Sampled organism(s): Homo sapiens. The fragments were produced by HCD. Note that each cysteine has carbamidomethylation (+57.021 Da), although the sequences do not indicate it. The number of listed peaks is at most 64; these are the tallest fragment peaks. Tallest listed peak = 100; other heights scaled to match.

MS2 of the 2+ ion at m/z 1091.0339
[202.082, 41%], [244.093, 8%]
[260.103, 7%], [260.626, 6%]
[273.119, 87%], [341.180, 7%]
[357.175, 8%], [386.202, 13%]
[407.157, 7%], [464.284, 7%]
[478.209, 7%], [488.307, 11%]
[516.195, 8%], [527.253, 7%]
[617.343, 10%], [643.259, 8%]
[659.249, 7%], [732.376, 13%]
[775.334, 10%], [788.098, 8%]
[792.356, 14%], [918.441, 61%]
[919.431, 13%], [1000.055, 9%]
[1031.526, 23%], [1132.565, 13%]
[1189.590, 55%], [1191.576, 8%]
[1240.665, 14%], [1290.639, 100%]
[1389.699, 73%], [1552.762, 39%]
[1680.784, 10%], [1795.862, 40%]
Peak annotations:
- 488.307: y4
- 617.343: y5 +E
- 732.376: y6 +D
- 918.441: y8 +GE
- 1031.526: y9 +I
- 1132.565: y10 +T
- 1189.590: y11 +G
- 1290.639: y12 +T
- 1389.699: y13 +V
- 1552.762: y14 +Y
- 1795.862: y16 +DQ
- 202.082: b2 +SN
- 273.119: b3 +A
- 386.202: b4 +I
- 792.356: b7 +DQY
- 775.334: b7-NH3
- 244.093: internal DQ
- 357.175: internal IDQ
- 407.157: internal DQY
Top candidate: SNAIDQYVTGTIGEDEDLIK
Confidence: 99%
Other candidates: none
Modified residues: none
Molecular formula: C93H149N23O37
Theoretical neutral mass: 2180.0485 Da
Error: +2.2 ppm
Share of listed intensity explained: 83%
Bonds covered: 13 of 19
From protein: Bifunctional purine biosynthesis protein ATIC (ATIC, P31939)
Residues: 488-507
Order taken from the database: S1-N2, D5-Q6, G13-E14, D17-K20